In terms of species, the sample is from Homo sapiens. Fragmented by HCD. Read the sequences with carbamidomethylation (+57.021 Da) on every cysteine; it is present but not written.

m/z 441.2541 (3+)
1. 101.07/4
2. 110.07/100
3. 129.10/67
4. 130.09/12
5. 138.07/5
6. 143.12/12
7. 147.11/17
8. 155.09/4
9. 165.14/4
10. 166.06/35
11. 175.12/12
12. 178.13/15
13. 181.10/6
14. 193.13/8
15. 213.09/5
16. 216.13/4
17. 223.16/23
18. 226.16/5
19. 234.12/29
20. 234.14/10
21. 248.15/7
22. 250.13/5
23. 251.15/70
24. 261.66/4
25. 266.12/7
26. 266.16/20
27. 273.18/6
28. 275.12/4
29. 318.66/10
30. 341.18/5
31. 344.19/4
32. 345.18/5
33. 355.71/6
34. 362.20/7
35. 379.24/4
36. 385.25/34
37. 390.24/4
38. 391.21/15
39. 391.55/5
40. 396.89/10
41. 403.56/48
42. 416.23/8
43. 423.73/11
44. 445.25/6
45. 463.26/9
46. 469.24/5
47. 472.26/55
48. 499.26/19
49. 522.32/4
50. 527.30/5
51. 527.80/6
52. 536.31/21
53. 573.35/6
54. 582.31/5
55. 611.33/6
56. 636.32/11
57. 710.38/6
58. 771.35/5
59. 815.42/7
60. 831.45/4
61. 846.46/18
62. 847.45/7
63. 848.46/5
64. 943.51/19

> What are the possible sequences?
LHKPPLHHQSK
Confidence in the match: 99%

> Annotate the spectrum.
147.11 y1 | 234.14 y2 | 362.20 y3 | 499.26 y4 | 250.13 y4++ | 636.32 y5 | 318.66 y5++ | 846.46 y7 | 423.73 y7++ | 943.51 y8 | 472.26 y8++ | 536.31 y9++ | 403.56 y10+++ | 251.15 b2 | 379.24 b3 | 573.35 b5 | 129.10 y1-H2O | 130.09 y1-NH3 | 216.13 y2-H2O | 344.19 y3-H2O | 345.18 y3-NH3 | 463.26 y8-H2O++ | 527.30 y9-H2O++ | 527.80 y9-NH3++ | 223.16 a2 | 226.16 int(KP) | 266.12 int(HQ) | 266.16 int(HK) | 275.12 int(HH) | 445.25 int(PPLH) | 582.31 int(PPLHH) | 710.38 int(PPLHHQ) | 101.07 immonium Q | 110.07 immonium H